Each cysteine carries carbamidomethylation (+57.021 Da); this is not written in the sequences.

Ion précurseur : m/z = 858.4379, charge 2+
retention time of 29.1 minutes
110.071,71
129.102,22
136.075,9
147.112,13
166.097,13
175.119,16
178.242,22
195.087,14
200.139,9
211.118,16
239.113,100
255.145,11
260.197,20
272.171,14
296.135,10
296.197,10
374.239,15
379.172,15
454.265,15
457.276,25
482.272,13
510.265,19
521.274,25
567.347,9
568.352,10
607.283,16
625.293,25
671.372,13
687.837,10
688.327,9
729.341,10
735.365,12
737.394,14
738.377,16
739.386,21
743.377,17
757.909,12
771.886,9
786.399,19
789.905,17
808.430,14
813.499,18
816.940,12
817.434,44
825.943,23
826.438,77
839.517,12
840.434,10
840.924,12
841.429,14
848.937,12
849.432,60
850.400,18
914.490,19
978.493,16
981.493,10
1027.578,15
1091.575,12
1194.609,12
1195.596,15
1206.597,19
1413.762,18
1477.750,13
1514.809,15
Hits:
* HTGTLN(+0.98)IKDVDM(+15.99)NIK | very high
PTMs: deamidation on N6 and oxidation on M12
Elemental formula: C72H122N20O26S
Matched intensity: 67%
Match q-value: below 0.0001
Assigned peaks: Imm-H = 110.071, y1-H2O = 129.102, y1 = 147.112, a2 = 211.118, b2 = 239.113, y2 = 260.197, b3 = 296.135, y3 = 374.239, b4-H2O = 379.172, y4-CH4SO = 457.276, a5 = 482.272, b5 = 510.265, y4 = 521.274, b6-H2O = 607.283, b6 = 625.293, y6-CH4SO = 671.372, y6 = 735.365, b7 = 738.377, y13²⁺ = 739.386, y14-CH4SO²⁺ = 757.909, y7-CH4SO = 786.399, y14²⁺ = 789.905, p-CH4SO²⁺ = 826.438, p-H2O²⁺ = 849.432, y7 = 850.400, y8-CH4SO = 914.490, y8 = 978.493, b9 = 981.493, y9-CH4SO = 1027.578, y9 = 1091.575, b11 = 1195.596, y10 = 1206.597, y13-CH4SO = 1413.762, y13 = 1477.750, y14-CH4SO = 1514.809

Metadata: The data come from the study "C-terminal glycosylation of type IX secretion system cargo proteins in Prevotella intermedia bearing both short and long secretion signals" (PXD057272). The sample under study is from Prevotella intermedia ATCC 25611 = DSM 20706. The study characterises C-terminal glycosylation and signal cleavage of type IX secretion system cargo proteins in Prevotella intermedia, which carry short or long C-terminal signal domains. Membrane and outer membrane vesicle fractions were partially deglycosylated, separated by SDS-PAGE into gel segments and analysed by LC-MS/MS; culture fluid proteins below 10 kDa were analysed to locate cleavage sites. The sample: strain: ATCC 25611; medium: brain-heart infusion and tryptic soy broth with hemin, vitamin K and cysteine; time: 24 h growth. Peptides were generated by digestion with trypsin. Acquired on Orbitrap Fusion Lumos.